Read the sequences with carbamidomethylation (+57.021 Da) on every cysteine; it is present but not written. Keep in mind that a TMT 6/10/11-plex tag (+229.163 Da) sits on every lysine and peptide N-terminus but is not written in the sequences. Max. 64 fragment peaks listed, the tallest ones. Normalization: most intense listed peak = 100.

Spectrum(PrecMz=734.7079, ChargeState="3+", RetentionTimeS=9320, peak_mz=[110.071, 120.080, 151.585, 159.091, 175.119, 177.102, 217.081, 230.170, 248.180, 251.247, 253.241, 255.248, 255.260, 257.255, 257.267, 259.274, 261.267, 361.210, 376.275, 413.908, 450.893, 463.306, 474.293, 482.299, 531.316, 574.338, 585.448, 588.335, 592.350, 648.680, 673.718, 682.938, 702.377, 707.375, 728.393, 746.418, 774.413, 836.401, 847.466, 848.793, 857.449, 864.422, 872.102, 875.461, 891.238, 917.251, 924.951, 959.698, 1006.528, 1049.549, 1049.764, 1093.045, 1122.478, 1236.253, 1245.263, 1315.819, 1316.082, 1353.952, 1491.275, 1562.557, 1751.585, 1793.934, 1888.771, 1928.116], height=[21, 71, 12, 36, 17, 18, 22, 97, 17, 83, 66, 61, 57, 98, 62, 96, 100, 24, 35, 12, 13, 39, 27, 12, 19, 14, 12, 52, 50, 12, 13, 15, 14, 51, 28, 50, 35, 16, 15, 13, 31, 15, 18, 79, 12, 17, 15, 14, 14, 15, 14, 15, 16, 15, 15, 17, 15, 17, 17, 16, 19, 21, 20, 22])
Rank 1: MIGGWTVTDTGFDESK
Assignment confidence: near certain, 99%
Mods: only the fixed ones | Monoisotopic mass: 2201.1080 Da | Error: -2.8 ppm | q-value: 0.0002 | Neutral mass: 2201.102 Da | Stretches of unproven order: V7-F12
Peaks accounted for:
  376.275 y1
  463.306 y2
  592.350 y3
  707.375 y4
  836.401 y13++
  361.210 b1
  474.293 b2
  531.316 b3
  588.335 b4
  774.413 b5
  875.461 b6
  574.338 y3-H2O
  857.449 b6-H2O
  746.418 a5
  847.466 a6
  120.080 imm. F
  159.091 imm. W
  230.170 whole tag

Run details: The sample is from Mytilus galloprovincialis. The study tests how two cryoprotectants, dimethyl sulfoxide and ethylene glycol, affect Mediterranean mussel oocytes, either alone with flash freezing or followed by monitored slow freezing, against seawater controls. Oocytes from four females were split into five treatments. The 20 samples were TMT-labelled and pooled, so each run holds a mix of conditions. Sample conditions: material: oocytes; multiplexed conditions: seawater control, DMSO 1.5 M, ethylene glycol 1.5 M, each cryoprotectant with flash freezing or monitored slow freezing; fraction: 5. enzyme=trypsin. Source instrument: LTQ Orbitrap Elite.